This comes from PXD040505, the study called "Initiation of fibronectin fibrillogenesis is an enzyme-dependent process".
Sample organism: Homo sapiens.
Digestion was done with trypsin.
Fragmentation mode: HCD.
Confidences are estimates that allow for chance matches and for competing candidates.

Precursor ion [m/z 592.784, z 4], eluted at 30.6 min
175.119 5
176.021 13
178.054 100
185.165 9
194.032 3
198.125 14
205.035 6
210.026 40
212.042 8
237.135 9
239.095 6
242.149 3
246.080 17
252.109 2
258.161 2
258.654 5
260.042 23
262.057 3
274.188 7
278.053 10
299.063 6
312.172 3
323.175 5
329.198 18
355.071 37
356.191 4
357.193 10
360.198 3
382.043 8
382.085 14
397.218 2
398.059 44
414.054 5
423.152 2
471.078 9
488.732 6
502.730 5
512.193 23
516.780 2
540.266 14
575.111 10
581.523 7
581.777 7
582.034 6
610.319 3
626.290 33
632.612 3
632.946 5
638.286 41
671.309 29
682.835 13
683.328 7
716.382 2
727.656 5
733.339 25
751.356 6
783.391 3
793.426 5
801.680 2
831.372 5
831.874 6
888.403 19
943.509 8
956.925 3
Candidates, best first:
1) (+57.02)-IWVHNC(+57.02)HIGDAFSEEANRR (confidence 0.70)
2) other (confidence 0.30)
Measured neutral mass: 2367.107 Da
Peak labels:
m/z 175.12: y1
m/z 258.65: y4²⁺
m/z 323.18: y5²⁺
m/z 540.27: y9²⁺
m/z 626.29: y11²⁺
m/z 682.84: y12²⁺
m/z 751.36: y13²⁺
m/z 831.37: y14²⁺
m/z 888.40: y15²⁺
m/z 956.93: y16²⁺
m/z 638.29: y16³⁺
m/z 671.31: y17³⁺
m/z 733.34: y18³⁺
m/z 357.19: b2
m/z 502.73: b7²⁺
m/z 329.20: a2
m/z 831.87: y14²⁺ M+1